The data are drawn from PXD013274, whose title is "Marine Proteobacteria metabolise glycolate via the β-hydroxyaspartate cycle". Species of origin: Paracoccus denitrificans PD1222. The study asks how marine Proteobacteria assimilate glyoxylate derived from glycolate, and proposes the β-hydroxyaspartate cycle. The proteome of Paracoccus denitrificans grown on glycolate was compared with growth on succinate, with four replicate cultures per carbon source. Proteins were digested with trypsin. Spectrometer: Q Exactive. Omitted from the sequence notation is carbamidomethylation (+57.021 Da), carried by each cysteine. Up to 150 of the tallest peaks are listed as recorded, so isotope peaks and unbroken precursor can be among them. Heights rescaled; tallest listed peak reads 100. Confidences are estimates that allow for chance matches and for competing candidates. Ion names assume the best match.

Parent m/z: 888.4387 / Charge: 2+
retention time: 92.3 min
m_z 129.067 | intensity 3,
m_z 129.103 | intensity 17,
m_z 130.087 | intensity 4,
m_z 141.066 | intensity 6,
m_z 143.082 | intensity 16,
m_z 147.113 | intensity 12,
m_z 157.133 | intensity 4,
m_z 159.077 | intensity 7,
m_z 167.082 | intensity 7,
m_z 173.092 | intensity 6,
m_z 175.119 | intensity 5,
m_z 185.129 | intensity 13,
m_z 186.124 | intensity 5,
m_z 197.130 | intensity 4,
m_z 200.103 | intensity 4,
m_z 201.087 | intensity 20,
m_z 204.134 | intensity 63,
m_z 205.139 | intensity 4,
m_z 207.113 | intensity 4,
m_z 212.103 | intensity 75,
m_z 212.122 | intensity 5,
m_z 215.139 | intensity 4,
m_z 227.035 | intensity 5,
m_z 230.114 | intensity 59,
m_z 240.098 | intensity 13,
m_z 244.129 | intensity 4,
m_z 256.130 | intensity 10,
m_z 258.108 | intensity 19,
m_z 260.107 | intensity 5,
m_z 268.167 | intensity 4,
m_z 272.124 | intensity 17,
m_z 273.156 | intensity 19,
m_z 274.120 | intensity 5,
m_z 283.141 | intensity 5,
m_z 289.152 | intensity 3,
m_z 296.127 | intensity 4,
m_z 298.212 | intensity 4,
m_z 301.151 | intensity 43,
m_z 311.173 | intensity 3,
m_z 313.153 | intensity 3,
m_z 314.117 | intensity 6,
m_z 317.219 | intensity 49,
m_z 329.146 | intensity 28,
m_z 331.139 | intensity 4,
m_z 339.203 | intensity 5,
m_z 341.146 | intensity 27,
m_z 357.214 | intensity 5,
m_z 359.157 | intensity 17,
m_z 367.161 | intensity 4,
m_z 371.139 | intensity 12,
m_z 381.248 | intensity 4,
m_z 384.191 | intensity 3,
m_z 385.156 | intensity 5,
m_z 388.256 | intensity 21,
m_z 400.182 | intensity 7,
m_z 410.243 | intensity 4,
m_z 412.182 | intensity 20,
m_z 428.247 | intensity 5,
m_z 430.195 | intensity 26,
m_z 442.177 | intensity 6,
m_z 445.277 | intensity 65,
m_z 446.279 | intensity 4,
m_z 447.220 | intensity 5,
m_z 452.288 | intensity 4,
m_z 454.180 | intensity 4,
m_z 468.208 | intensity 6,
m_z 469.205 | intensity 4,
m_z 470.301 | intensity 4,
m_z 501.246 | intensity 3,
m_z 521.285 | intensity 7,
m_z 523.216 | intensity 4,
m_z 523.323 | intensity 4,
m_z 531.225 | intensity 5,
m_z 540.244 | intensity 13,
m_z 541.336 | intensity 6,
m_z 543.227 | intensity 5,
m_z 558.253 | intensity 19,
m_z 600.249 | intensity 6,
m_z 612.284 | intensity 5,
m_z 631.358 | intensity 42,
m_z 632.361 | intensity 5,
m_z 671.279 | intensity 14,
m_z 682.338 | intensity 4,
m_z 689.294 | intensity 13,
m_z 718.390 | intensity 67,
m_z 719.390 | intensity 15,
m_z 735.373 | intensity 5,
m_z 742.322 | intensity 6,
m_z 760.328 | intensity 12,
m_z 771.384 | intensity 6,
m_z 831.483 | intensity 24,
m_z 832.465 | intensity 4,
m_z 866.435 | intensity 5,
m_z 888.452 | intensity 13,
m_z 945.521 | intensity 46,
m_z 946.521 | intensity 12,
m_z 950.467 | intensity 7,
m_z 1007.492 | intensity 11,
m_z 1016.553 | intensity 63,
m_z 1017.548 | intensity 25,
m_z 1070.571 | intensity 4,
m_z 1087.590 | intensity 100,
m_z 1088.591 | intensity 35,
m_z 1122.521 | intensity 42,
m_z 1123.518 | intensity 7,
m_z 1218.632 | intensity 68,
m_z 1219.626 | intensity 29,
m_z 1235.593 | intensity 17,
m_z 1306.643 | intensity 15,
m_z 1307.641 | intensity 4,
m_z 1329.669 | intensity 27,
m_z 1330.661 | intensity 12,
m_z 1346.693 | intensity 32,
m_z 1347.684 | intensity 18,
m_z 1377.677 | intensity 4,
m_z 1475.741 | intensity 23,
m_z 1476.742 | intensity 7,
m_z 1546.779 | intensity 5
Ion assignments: 147.113: y_1+ | 204.134: y_2+ | 317.219: y_3+ | 388.256: y_4+ | 445.277: y_5+ | 631.358: y_6+ | 718.390: y_7+ | 945.521: y_9+ | 1016.553: y_10+ | 1087.590: y_11+ | 1218.632: y_12+ | 1346.693: y_13+ | 1475.741: y_14+ | 1546.779: y_15+ | 159.077: b_2+ | 230.114: b_3+ | 301.151: b_4+ | 430.195: b_5+ | 558.253: b_6+ | 689.294: b_7+ | 760.328: b_8+ | 129.103: y_1-H2O+ | 130.087: y_1-NH3+ | 186.124: y_2-H2O+ | 428.247: y_5-NH3+ | 1070.571: y_11-NH3+ | 1329.669: y_13-NH3+ | 141.066: b_2-H2O+ | 212.103: b_3-H2O+ | 283.141: b_4-H2O+ | 412.182: b_5-H2O+ | 540.244: b_6-H2O+ | 671.279: b_7-H2O+ | 742.322: b_8-H2O+ | 273.156: a_4+ | 129.067: internal-GA | 143.082: internal-AA | 157.133: internal-AL-CO | 173.092: internal-AE-CO | 185.129: internal-AL | 201.087: internal-AE | 240.098: internal-EQ-H2O | 258.108: internal-EQ | 260.107: internal-QM | 272.124: internal-AAE | 274.120: internal-SW | 329.146: internal-AEQ | 331.139: internal-SWG | 359.157: internal-SAAE | 400.182: internal-AAEQ | 501.246: internal-NLSW | 205.139: y_2+ isotope | 446.279: y_5+ isotope | 632.361: y_6+ isotope | 719.390: y_7+ isotope | 946.521: y_9+ isotope | 1017.548: y_10+ isotope | 1088.591: y_11+ isotope | 1219.626: y_12+ isotope | 1330.661: y_13-NH3+ isotope | 1476.742: y_14+ isotope
Rank 1: ASAAEQMAANLSWGALGK, probability 99%
Modifications: none; Chemical formula: C76H122N22O25S; Calculated mass: 1774.8672 Da; Share of listed intensity explained: 77%; Cleavages seen: 15 of 17; Observed mass: 1774.863 Da; Order taken from the database: A1-S2, N10-L11